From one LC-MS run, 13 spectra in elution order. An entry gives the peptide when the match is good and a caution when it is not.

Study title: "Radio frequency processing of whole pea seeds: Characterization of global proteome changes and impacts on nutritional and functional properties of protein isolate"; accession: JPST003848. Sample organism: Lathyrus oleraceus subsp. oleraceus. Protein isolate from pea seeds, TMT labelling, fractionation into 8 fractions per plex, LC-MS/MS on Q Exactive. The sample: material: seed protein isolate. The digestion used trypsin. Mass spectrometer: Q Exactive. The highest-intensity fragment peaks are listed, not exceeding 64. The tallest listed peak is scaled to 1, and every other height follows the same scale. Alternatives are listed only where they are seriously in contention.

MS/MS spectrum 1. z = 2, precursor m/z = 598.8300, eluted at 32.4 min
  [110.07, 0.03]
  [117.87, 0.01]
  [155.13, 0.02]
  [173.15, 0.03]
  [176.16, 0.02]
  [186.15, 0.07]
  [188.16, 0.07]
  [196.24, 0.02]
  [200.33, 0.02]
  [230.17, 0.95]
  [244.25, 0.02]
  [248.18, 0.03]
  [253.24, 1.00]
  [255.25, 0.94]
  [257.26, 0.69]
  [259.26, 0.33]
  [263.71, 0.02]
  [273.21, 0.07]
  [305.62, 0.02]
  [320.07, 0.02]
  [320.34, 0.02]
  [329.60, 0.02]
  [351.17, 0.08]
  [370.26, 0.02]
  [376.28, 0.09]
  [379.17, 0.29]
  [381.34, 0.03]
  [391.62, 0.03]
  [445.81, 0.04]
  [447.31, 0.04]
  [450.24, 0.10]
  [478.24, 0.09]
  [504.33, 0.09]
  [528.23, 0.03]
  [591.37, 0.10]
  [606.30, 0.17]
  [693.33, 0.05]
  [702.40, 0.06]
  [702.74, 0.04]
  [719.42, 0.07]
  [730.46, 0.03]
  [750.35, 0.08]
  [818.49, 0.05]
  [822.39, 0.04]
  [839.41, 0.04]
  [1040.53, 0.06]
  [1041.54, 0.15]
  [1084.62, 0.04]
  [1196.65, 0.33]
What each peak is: 376.28 (y1); 447.31 (y2); 504.33 (y3); 591.37 (y4); 719.42 (y5); 818.49 (y6); 379.17 (b1); 478.24 (b2); 606.30 (b3); 693.33 (b4); 750.35 (b5); 702.40 (y5-NH3); 351.17 (a1); 450.24 (a2); 1196.65 (p); 230.17 (cleaved tag)
Interpretation: [+229.1629]-C[+45.9877]VQSGAK[+229.1629] (prob. 90%)
Organism: Pisum sativum

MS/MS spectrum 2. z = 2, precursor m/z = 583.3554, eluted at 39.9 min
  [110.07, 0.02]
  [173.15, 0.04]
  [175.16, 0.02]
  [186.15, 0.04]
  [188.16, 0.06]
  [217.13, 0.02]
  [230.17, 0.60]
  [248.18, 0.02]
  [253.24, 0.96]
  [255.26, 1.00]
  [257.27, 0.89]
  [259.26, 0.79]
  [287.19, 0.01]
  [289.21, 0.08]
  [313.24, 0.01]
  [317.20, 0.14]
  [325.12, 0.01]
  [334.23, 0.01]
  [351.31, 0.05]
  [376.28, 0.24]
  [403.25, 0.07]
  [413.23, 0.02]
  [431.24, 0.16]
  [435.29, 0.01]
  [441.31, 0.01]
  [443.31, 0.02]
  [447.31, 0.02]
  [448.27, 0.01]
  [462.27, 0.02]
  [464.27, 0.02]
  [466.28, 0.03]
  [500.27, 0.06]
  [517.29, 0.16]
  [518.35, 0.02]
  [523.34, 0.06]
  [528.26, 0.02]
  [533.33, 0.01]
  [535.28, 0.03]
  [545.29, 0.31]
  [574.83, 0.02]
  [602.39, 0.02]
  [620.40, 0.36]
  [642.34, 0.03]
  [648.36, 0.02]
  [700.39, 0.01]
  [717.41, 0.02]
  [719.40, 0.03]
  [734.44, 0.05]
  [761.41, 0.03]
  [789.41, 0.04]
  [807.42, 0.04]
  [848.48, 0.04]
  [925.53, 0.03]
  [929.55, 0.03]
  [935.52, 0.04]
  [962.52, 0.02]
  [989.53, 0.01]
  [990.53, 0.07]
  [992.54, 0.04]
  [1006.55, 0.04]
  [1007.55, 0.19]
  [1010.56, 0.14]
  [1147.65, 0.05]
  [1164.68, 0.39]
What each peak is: 376.28 (y1); 447.31 (y2); 518.35 (y3); 317.20 (b1); 535.28 (b3); 648.36 (b4); 719.40 (b5); 289.21 (a1); 230.17 (cleaved tag)
Interpretation: [+229.1629]-SMSLAAK[+229.1629] (prob. 90%)
Chemical formula: C45[13C]8H94N10[15N]2O14S; Backbone bonds with an ion: 5 of 6; Organism: Pisum sativum

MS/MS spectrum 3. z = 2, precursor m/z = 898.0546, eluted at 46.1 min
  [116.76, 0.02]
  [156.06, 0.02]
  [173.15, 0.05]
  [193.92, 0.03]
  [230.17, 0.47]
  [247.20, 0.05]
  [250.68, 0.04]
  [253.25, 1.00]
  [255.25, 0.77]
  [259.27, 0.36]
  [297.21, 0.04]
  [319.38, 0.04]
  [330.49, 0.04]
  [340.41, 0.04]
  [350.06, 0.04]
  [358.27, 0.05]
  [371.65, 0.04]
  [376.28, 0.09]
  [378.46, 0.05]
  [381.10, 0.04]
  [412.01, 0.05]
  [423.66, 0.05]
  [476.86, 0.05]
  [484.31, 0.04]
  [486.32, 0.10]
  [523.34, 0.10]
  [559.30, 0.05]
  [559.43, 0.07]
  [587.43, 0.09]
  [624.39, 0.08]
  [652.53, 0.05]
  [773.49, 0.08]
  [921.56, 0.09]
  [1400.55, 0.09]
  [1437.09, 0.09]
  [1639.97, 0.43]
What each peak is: 376.28 (y1); 523.34 (y2); 624.39 (y3); 921.56 (y6); 587.43 (b1); 773.49 (b3); 358.27 (y1-H2O); 559.43 (a1); 230.17 (cleaved tag)
Interpretation: [+229.1629]-K[+229.1629]GETPSITFK[+229.1629] (prob. 90%)
Chemical formula: C74[13C]12H142N15[15N]3O22; Backbone bonds with an ion: 6 of 9; Organism: Pisum sativum

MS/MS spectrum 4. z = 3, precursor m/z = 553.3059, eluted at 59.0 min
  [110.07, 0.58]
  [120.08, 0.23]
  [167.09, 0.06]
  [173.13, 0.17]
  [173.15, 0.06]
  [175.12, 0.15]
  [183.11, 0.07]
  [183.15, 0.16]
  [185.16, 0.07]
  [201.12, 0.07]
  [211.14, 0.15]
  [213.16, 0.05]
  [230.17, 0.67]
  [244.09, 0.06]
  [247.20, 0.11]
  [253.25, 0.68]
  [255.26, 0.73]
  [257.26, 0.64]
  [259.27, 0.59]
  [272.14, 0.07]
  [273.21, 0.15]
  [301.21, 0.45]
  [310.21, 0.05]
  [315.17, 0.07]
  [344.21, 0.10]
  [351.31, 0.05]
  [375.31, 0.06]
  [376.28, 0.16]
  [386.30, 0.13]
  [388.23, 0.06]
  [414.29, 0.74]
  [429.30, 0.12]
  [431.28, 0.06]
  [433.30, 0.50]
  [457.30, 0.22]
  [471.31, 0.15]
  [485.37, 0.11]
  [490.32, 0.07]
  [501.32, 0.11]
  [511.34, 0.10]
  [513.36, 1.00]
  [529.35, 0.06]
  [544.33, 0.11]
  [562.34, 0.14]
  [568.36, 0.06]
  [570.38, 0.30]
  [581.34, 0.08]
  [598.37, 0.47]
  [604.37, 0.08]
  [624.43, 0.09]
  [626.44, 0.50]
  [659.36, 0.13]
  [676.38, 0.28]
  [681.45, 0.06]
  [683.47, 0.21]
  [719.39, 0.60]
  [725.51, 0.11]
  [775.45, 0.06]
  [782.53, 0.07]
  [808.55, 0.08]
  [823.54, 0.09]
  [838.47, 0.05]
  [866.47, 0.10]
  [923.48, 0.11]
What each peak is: 175.12 (y1); 388.23 (y3); 501.32 (y4); 598.37 (y5); 344.21 (b2); 457.30 (b3); 604.37 (b4); 719.39 (b5); 866.47 (b6); 923.48 (b7); 272.14 (y2-NH3); 581.34 (y5-NH3); 429.30 (a3); 838.47 (a6); 310.21 (int. PLV); 110.07 (imm(H)); 120.08 (imm(F)); 230.17 (cleaved tag)
Interpretation: [+229.1629]-GGLFDFGHPLVNR (prob. 99%)
Chemical formula: C74[13C]4H117N20[15N]O19; Backbone bonds with an ion: 10 of 12; Organism: Pisum sativum

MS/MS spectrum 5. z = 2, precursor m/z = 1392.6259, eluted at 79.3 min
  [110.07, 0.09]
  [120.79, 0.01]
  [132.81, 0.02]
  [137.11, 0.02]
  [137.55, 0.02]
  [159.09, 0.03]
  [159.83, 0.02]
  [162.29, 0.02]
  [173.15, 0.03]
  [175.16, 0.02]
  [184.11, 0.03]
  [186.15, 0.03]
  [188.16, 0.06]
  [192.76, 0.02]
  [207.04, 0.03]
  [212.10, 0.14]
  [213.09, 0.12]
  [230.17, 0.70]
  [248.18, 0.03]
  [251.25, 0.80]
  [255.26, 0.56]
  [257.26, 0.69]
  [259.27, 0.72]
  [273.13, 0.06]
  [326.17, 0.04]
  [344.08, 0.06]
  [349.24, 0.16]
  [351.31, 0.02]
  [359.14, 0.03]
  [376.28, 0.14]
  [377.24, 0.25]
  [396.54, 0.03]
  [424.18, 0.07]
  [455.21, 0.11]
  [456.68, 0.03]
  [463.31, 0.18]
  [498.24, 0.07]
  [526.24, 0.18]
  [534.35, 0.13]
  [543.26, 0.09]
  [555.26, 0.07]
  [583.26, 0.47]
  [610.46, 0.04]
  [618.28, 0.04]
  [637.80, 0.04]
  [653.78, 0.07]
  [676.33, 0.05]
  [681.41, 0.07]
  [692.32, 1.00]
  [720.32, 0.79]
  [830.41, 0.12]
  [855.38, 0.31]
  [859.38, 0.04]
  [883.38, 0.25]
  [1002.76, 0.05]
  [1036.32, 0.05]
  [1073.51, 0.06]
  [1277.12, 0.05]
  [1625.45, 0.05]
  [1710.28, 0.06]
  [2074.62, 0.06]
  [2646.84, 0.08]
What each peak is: 376.28 (y1); 463.31 (y2); 534.35 (y3); 681.41 (y4); 830.41 (y5); 1073.51 (y7); 377.24 (b1); 526.24 (b2); 583.26 (b3); 720.32 (b4); 883.38 (b5); 653.78 (b9(2+)); 349.24 (a1); 498.24 (a2); 555.26 (a3); 692.32 (a4); 855.38 (a5); 326.17 (int. PDI); 344.08 (int. C[+45.9877]GH); 424.18 (int. PNPD); 455.21 (int. PDIE); 618.28 (int. PDIEY); 110.07 (imm(H)); 159.09 (imm(W)); 230.17 (cleaved tag)
Interpretation: [+229.1629]-FC[+45.9877]GHYPNPDIEYGWC[+45.9877]FASK[+229.1629] (prob. 90%)

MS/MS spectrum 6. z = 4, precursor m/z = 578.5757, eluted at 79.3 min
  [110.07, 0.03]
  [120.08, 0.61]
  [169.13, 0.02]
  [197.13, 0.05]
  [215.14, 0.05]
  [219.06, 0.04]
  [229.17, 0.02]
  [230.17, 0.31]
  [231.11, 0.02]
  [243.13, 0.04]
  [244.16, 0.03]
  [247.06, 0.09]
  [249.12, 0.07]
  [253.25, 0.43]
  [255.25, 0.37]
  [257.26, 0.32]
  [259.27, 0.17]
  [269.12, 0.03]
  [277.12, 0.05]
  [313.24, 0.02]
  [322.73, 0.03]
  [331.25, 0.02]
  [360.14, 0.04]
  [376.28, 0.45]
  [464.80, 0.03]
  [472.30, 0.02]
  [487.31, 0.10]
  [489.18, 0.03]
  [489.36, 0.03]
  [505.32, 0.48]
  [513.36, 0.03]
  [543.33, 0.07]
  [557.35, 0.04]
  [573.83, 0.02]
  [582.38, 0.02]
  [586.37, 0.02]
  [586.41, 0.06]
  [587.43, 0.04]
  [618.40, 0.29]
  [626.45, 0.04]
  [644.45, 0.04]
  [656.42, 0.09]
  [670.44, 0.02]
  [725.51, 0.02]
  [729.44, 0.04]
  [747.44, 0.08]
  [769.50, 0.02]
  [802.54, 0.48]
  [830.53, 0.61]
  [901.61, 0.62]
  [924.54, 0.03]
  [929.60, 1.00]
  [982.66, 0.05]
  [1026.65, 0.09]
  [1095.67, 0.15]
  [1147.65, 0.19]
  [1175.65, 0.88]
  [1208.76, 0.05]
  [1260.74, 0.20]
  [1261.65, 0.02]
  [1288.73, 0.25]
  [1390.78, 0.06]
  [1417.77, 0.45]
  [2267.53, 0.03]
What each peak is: 376.28 (y1); 505.32 (y2); 618.40 (y3); 747.44 (y4); 587.43 (b1); 644.45 (b2); 322.73 (b2(2+)); 830.53 (b3); 929.60 (b4); 1026.65 (b5); 1175.65 (b6); 1288.73 (b7); 1417.77 (b8); 487.31 (y2-H2O); 244.16 (y2-H2O(2+)); 729.44 (y4-H2O); 802.54 (a3); 1147.65 (a6); 1260.74 (a7); 169.13 (int. VP-CO); 197.13 (int. VP); 215.14 (int. LE-CO); 219.06 (int. PC[+45.9877]-CO); 243.13 (int. LE); 247.06 (int. PC[+45.9877]); 249.12 (int. EF-CO); 277.12 (int. EF); 360.14 (int. PC[+45.9877]L); 489.18 (int. PC[+45.9877]LE); 120.08 (imm(F)); 230.17 (cleaved tag)
Interpretation: [+229.1629]-K[+229.1629]GWVPC[+45.9877]LEFELEK[+229.1629] (prob. 90%)

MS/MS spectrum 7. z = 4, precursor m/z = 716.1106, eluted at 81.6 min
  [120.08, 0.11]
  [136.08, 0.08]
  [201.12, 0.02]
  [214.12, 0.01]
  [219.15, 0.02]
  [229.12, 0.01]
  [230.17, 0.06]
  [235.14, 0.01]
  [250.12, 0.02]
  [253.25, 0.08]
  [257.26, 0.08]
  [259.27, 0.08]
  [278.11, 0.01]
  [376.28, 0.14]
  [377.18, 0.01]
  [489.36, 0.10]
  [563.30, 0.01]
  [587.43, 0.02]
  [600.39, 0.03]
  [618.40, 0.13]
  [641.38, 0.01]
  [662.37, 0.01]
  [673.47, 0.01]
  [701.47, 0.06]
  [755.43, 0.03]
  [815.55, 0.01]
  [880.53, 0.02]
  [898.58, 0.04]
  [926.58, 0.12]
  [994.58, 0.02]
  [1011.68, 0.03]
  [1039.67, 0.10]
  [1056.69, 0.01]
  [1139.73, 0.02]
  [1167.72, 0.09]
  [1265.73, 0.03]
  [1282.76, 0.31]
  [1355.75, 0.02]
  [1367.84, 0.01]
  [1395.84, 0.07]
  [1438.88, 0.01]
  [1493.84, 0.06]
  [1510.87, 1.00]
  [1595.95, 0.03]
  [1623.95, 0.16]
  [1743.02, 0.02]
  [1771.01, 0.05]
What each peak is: 376.28 (y1); 563.30 (b3); 662.37 (b4); 120.08 (imm(F)); 136.08 (imm(Y)); 230.17 (cleaved tag)
Interpretation: [+229.1629]-EGFVLTC[+45.9877]VSYPTADC[+45.9877]VIQTHK[+229.1629] (prob. 60%) / another sequence or form (prob. 40%)
Probably mixed in: [+229.1629]-K[+229.1629]NPQLQDLDIFVNYVEIK[+229.1629] [z=4] - 489.36 (y2); 618.40 (y3); 701.47 (b2); 880.53 (y5); 926.58 (b4); 994.58 (y6); 1039.67 (b5); 1167.72 (b6); 1282.76 (b7); 1395.84 (b8); 1510.87 (b9); 1623.95 (b10); 1771.01 (b11)

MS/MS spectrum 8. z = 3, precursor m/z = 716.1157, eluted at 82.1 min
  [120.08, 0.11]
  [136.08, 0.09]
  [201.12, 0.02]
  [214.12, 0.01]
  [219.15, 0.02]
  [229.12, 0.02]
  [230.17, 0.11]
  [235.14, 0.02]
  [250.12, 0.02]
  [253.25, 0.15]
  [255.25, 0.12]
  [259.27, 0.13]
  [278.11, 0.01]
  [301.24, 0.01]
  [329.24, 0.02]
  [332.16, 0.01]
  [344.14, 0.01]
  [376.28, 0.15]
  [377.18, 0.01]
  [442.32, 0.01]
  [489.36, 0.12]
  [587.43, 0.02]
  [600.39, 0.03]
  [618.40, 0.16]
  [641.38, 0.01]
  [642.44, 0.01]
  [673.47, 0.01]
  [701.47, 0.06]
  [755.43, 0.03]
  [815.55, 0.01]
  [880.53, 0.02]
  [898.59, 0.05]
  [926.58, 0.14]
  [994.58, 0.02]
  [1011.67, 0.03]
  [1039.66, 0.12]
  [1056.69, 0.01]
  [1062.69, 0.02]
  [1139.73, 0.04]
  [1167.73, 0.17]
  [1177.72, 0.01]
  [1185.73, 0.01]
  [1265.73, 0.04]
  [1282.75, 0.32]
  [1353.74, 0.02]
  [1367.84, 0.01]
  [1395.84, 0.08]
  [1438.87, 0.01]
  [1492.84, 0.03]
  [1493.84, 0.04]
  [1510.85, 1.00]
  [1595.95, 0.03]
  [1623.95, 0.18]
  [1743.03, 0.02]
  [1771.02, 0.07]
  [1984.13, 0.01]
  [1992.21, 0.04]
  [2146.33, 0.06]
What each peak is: 376.28 (y1); 1062.69 (y5); 1177.72 (y6); 329.24 (b1); 442.32 (b2); 642.44 (b4); 301.24 (a1); 2146.33 (p); 230.17 (cleaved tag)
Interpretation: [+229.1629]-VLLSVLDDLK[+229.1629]ESK[+229.1629] (prob. 90%)
Chemical formula: C89[13C]12H175N18[15N]3O28; Backbone bonds with an ion: 6 of 12
Probably mixed in: [+229.1629]-K[+229.1629]NPQLQDLDIFVNYVEIK[+229.1629] [z=4] - 489.36 (y2); 618.40 (y3); 701.47 (b2); 880.53 (y5); 926.58 (b4); 994.58 (y6); 1039.66 (b5); 1167.73 (b6); 1282.75 (b7); 1395.84 (b8); 1510.85 (b9); 1623.95 (b10); 1771.02 (b11); 1984.13 (b13)

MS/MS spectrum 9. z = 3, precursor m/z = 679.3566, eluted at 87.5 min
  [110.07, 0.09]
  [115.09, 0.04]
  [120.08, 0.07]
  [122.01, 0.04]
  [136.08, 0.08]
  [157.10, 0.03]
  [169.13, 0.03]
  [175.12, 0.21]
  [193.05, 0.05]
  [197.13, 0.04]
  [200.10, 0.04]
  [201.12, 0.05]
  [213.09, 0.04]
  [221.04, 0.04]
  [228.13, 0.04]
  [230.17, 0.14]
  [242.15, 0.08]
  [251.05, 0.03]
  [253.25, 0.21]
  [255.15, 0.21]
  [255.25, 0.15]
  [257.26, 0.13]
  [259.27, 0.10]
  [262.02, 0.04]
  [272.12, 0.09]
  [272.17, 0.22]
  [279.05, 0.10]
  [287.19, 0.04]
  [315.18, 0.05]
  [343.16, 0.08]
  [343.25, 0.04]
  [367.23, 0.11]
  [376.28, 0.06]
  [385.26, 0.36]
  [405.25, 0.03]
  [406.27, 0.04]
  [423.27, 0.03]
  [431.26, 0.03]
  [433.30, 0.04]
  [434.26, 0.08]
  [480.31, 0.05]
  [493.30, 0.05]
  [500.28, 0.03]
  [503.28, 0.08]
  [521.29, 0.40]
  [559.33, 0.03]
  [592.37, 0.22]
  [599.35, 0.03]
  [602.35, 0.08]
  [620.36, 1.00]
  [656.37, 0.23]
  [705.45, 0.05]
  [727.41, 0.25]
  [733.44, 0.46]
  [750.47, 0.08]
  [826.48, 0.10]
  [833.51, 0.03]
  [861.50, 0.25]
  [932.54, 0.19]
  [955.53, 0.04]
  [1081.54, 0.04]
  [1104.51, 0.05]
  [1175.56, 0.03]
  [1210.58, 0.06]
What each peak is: 175.12 (y1); 272.17 (y2); 385.26 (y3); 500.28 (y4); 599.35 (y5); 656.37 (y6); 727.41 (y7); 826.48 (y8); 955.53 (y9); 1104.51 (y10); 1175.56 (y11); 287.19 (b1); 434.26 (b2); 521.29 (b3); 620.36 (b4); 733.44 (b5); 861.50 (b6); 932.54 (b7); 1081.54 (b8); 1210.58 (b9); 255.15 (y2-NH3); 503.28 (b3-H2O); 602.35 (b4-H2O); 406.27 (a2); 493.30 (a3); 592.37 (a4); 705.45 (a5); 833.51 (a6); 157.10 (int. GV); 193.05 (int. AC[+45.9877]-CO); 200.10 (int. QA); 221.04 (int. AC[+45.9877]); 228.13 (int. VAG); 242.15 (int. LQ); 251.05 (int. C[+45.9877]E-CO); 272.12 (int. GVD); 279.05 (int. C[+45.9877]E); 343.16 (int. AGVD); 120.08 (imm(F)); 230.17 (cleaved tag)
Interpretation: [+229.1629]-GFSVLQAC[+45.9877]EVAGVDIPR (prob. 90%)
Organism: Pisum sativum

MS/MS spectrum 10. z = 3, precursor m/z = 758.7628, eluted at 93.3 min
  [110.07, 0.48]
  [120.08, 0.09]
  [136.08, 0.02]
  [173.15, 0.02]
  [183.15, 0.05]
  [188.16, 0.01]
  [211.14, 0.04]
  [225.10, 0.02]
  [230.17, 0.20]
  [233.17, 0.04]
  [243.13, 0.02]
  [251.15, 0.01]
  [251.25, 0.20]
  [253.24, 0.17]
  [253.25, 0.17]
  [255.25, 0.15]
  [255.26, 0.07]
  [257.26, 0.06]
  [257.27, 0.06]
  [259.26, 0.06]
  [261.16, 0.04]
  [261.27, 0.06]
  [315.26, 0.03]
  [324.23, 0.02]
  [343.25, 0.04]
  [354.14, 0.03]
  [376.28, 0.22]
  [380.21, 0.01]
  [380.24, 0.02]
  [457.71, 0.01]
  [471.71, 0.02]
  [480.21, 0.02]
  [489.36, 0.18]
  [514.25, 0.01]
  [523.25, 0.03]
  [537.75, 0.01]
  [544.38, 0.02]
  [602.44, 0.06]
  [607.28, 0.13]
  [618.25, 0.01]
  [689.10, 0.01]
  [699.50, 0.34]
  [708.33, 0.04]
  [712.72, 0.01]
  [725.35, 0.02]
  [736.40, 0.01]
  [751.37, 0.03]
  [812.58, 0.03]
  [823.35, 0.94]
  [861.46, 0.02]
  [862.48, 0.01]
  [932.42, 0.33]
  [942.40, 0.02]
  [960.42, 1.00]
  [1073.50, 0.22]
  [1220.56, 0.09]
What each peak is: 376.28 (y1); 489.36 (y2); 602.44 (y3); 699.50 (y4); 812.58 (y5); 343.25 (b1); 607.28 (b3); 708.33 (b4); 823.35 (b5); 960.42 (b6); 1073.50 (b7); 1220.56 (b8); 942.40 (b6-H2O); 471.71 (b6-H2O(2+)); 315.26 (a1); 932.42 (a6); 183.15 (int. LP-CO); 211.14 (int. LP); 233.17 (int. LF-CO); 243.13 (int. LE); 251.15 (int. HL); 261.16 (int. LF); 324.23 (int. LPL); 354.14 (int. TDH); 110.07 (imm(H)); 120.08 (imm(F)); 230.17 (cleaved tag)
Interpretation: [+229.1629]-IC[+45.9877]DTDHLFLELPLLK[+229.1629] (prob. 90%)
Organism: Pisum sativum

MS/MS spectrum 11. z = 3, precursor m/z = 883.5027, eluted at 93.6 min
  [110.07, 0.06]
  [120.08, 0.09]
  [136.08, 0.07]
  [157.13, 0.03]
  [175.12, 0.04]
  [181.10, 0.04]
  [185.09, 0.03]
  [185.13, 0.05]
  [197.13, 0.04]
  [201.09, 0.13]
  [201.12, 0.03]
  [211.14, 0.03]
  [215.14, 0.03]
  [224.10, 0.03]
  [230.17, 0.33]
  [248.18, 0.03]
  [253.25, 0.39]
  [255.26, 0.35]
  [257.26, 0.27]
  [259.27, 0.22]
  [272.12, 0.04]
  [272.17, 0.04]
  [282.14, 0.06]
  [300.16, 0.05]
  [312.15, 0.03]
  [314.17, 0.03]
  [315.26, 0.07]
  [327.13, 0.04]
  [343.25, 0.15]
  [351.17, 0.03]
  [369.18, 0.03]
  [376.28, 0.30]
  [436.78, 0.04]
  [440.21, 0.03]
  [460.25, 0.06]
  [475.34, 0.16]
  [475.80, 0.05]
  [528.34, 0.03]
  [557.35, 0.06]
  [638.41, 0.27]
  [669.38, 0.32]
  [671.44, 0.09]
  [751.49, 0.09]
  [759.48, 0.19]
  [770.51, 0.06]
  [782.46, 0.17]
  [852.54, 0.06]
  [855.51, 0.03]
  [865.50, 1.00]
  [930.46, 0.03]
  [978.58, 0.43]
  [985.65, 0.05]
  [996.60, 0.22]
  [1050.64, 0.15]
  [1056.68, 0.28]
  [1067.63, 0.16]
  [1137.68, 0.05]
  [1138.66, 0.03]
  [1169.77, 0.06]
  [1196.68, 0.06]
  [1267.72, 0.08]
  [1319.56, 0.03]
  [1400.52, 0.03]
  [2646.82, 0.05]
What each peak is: 376.28 (y1); 475.34 (y2); 638.41 (y3); 751.49 (y4); 852.54 (y5); 1050.64 (y7); 1137.68 (y8); 343.25 (b1); 669.38 (b5); 782.46 (b6); 996.60 (b8); 1067.63 (b9); 1196.68 (b10); 1267.72 (b11); 865.50 (b7-H2O); 978.58 (b8-H2O); 315.26 (a1); 157.13 (int. IA-CO); 185.09 (int. SP); 185.13 (int. IA); 197.13 (int. IT-H2O); 201.09 (int. AE); 215.14 (int. IT); 272.12 (int. AEA); 282.14 (int. PTT-H2O); 300.16 (int. PTT); 314.17 (int. IAE); 327.13 (int. PGGD); 440.21 (int. PGGDI); 136.08 (imm(Y)); 230.17 (cleaved tag)
Interpretation: [+229.1629]-LPGGDITIAEALMSPTTIYVK[+229.1629] (prob. 99%)
Chemical formula: C115[13C]8H204N24[15N]2O35S; Backbone bonds with an ion: 14 of 20; Organism: Pisum sativum

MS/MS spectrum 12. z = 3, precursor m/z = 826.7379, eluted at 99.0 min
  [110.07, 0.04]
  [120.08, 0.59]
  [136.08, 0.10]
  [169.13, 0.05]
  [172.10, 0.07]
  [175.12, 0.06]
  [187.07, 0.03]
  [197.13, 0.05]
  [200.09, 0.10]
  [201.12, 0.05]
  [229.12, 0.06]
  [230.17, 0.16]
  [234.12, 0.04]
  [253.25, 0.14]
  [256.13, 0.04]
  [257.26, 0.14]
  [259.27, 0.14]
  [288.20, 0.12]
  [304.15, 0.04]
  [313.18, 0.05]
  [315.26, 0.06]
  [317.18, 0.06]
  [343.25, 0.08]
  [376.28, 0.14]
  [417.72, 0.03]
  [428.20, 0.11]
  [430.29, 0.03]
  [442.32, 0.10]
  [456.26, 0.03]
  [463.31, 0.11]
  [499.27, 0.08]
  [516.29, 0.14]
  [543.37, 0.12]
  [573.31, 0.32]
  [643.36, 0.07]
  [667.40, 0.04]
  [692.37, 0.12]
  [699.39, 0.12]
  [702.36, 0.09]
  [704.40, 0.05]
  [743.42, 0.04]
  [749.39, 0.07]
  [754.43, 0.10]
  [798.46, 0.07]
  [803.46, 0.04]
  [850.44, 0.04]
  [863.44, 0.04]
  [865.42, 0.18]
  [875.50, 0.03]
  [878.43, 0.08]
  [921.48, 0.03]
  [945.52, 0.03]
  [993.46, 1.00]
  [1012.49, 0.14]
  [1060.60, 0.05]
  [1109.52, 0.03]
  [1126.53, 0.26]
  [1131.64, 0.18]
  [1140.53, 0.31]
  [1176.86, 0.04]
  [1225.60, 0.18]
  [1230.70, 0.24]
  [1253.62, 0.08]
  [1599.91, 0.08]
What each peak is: 175.12 (y1); 516.29 (y4); 573.31 (y5); 702.36 (y6); 865.42 (y7); 1012.49 (y8); 1126.53 (y9); 1225.60 (y10); 343.25 (b1); 442.32 (b2); 543.37 (b3); 692.37 (b4); 749.39 (b5); 878.43 (b6); 993.46 (b7); 1140.53 (b8); 1253.62 (b9); 499.27 (y4-NH3); 315.26 (a1); 850.44 (a6); 187.07 (int. GE); 201.12 (int. VT); 120.08 (imm(F)); 136.08 (imm(Y)); 230.17 (cleaved tag)
Interpretation: [+229.1629]-IVTC[+45.9877]GEDFLVNFYEGPPFR (prob. 90%)
Organism: Pisum sativum

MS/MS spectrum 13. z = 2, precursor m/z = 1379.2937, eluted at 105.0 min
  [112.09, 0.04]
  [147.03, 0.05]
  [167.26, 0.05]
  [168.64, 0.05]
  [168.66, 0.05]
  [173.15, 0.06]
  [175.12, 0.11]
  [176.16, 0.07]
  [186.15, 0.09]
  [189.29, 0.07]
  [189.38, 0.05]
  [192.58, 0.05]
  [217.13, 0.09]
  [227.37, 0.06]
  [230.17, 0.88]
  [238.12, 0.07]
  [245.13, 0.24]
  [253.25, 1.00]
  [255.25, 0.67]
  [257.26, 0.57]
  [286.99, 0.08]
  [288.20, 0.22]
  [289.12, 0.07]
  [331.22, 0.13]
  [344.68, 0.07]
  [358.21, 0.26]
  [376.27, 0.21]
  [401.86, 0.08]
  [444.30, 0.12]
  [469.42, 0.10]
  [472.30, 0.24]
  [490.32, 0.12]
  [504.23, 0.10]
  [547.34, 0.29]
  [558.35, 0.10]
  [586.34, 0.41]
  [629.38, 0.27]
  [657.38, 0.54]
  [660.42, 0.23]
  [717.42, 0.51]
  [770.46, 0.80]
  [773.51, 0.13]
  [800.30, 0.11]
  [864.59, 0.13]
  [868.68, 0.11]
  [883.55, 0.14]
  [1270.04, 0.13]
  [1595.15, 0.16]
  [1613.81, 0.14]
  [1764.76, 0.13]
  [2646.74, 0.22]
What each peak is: 376.27 (y1); 490.32 (y2); 547.34 (y3); 660.42 (y4); 773.51 (y5); 472.30 (b2); 586.34 (b3); 657.38 (b4); 770.46 (b5); 883.55 (b6); 331.22 (a1); 444.30 (a2); 558.35 (a3); 629.38 (a4); 358.21 (int. PFL); 230.17 (cleaved tag)
Interpretation: [+229.1629]-ELNALLSDGSLADVPFLILGNK[+229.1629] (prob. 90%)
Chemical formula: C120[13C]8H211N27[15N]2O37; Backbone bonds with an ion: 10 of 21; Organism: Pisum sativum